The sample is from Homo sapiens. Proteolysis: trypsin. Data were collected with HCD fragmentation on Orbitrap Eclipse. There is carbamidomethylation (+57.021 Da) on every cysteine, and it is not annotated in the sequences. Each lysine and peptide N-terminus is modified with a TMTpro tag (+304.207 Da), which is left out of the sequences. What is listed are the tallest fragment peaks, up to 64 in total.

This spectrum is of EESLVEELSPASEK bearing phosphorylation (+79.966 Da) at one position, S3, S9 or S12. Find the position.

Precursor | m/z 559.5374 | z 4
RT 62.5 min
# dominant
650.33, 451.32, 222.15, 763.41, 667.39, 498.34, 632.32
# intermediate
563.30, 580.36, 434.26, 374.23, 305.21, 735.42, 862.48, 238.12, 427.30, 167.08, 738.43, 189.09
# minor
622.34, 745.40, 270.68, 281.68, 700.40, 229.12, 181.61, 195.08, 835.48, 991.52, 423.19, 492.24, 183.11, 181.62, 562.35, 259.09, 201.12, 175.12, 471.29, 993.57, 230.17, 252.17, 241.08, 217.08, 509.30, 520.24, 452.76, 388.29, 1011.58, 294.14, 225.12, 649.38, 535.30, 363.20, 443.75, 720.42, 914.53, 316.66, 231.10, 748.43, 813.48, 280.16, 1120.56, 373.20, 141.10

S9, not S12, is consistent with y3 at 667.39, y4 at 738.43 and y5 at 835.48. Putting the modification on S9 matches b3 at 650.33, b4 at 763.41 and b5 at 862.48; putting it on S3 does not. S9 bears the modification, and the peptide is EESLVEELS[Phospho]PASEK.

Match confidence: very high
Annotation:
  650.33 b3
  451.32 y1
  763.41 b4
  667.39 y3
  632.32 b3-H2O
  563.30 b2
  580.36 y2
  434.26 b1
  305.21 intact tag
  735.42 a4
  862.48 b5
  738.43 y4
  189.09 internal ES-CO
  622.34 a3
  745.40 b4-H2O
  281.68 y2-H2O^2
  229.12 internal VE
  835.48 y5
  991.52 b6
  183.11 internal SL-H2O
  562.35 y2-H2O
  259.09 internal EE
  201.12 internal SL
  241.08 internal EE-H2O
  217.08 internal ES
  509.30 y7-H3PO4^2
  452.76 y6-H3PO4^2
  649.38 y3-H2O
  535.30 a2
  720.42 y4-H2O
  231.10 internal EE-CO
  1120.56 b7